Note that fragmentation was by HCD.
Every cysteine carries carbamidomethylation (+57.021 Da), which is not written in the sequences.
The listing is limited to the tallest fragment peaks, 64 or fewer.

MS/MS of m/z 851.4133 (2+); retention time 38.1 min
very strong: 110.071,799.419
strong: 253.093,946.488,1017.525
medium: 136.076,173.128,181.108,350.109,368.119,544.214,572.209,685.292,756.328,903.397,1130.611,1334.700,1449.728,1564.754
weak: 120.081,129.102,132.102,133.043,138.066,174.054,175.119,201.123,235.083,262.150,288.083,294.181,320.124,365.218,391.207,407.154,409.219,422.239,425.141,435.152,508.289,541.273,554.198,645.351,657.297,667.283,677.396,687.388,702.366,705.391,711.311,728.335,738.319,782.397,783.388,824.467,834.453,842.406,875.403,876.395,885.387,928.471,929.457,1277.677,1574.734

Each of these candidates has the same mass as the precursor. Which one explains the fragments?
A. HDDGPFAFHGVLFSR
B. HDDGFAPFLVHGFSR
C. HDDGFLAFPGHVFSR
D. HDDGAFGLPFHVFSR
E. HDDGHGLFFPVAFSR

Answer: C

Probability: 99%
Marked peaks: {"175.119": "y1", "262.150": "y2", "409.219": "y3", "508.289": "y4", "645.351": "y5", "702.366": "y6", "799.419": "y7", "946.488": "y8", "1017.525": "y9", "1130.611": "y10", "1277.677": "y11", "1334.700": "y12", "1449.728": "y13", "1564.754": "y14", "253.093": "b2", "368.119": "b3", "425.141": "b4", "572.209": "b5", "685.292": "b6", "756.328": "b7", "903.397": "b8", "391.207": "y3-H2O", "782.397": "y7-NH3", "928.471": "y8-H2O", "929.457": "y8-NH3", "235.083": "b2-H2O", "350.109": "b3-H2O", "554.198": "b5-H2O", "667.283": "b6-H2O", "738.319": "b7-H2O", "885.387": "b8-H2O", "544.214": "a5", "657.297": "a6", "728.335": "a7", "875.403": "a8", "842.406": "precursor-H2O++", "288.083": "DDG internal", "320.124": "DGF internal", "435.152": "DDGF internal", "110.071": "imm(H)", "120.081": "imm(F)"}